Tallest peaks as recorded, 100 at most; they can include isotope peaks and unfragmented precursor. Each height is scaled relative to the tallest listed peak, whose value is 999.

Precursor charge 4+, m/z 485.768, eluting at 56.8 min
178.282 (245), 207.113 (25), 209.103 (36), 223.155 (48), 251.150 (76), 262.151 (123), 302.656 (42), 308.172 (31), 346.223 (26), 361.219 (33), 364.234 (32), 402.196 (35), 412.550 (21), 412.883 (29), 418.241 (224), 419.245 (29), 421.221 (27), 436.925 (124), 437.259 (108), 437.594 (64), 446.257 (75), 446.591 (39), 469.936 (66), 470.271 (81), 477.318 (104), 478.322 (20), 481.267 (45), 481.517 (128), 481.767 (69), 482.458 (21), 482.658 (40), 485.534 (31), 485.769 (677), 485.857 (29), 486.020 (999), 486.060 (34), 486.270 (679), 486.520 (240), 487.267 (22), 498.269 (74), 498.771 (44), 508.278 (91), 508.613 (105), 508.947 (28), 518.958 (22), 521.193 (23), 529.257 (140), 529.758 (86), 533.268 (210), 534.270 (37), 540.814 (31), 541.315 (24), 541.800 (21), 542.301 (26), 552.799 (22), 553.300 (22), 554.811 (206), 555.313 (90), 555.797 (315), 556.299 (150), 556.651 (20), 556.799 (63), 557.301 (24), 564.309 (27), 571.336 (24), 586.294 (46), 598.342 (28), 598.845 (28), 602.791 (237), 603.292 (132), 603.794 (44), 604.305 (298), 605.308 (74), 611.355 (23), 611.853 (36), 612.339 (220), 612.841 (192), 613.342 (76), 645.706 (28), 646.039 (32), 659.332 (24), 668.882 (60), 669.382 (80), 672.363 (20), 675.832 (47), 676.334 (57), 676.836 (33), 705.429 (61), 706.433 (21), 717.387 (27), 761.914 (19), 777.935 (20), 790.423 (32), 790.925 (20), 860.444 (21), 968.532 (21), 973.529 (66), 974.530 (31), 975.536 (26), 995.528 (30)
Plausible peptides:
1) HLLLLDMHHIIADGVSR (prob. 55%)
2) HLLLIDMHHIIADGVSR (prob. 45%)
Measured neutral mass: 1939.043 Da
Explained peaks (best match): p⁴⁺ isotope (486.020) | p⁴⁺ 2nd isotope (486.270) | p⁴⁺ (485.769) | b9²⁺ (555.797) | y6 (604.305) | p⁴⁺ 3rd isotope (486.520) | y4 (418.241) | b10²⁺ (612.339) | y5 (533.268) | b10²⁺ isotope (612.841) | b9²⁺ isotope (556.299) | p-NH3⁴⁺ (481.517) | y2 (262.151) | b13³⁺ isotope (508.613) | b4 (477.318) | b13³⁺ (508.278) | b12³⁺ isotope (470.271) | b11²⁺ isotope (669.382) | b2 (251.150) | b10²⁺ 2nd isotope (613.342) | b11³⁺ (446.257) | y6 isotope (605.308) | p-NH3⁴⁺ isotope (481.767) | b8 (973.529) | b12³⁺ (469.936) | b9²⁺ 2nd isotope (556.799) | b6 (705.429) | b11²⁺ (668.882) | y12²⁺ isotope (676.334) | a2 (223.155) | y12²⁺ (675.832) | y6-H2O (586.294) | p-H2O⁴⁺ (481.267) | y6²⁺ (302.656) | b11³⁺ isotope (446.591) | y5 isotope (534.270) | y12²⁺ 2nd isotope (676.836) | y3 (361.219) | b3 (364.234) | b14²⁺ (790.423) | b8 isotope (974.530) | y11³⁺ isotope (412.883) | y4 isotope (419.245) | b13³⁺ 2nd isotope (508.947) | y7 (717.387) | b8 2nd isotope (975.536) | b3-H2O (346.223) | b9²⁺ 3rd isotope (557.301) | internal DMHH (521.193) | y10²⁺ isotope (553.300) | y10²⁺ (552.799) | y11³⁺ (412.550) | b6 isotope (706.433) | b14²⁺ isotope (790.925) | b4 isotope (478.322) | b13²⁺ (761.914)

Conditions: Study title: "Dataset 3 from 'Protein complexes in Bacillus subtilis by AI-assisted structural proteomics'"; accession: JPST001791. Biological source: Bacillus subtilis subsp. subtilis str. 168. Sample details: strain: 168; material: cells, soluble proteome; treatment: in-cell crosslinking with DSSO; extract: crosslinked peptides enriched by cation exchange and size exclusion chromatography. Protein digestion was performed with trypsin. Acquisition instrument: Orbitrap Fusion Lumos.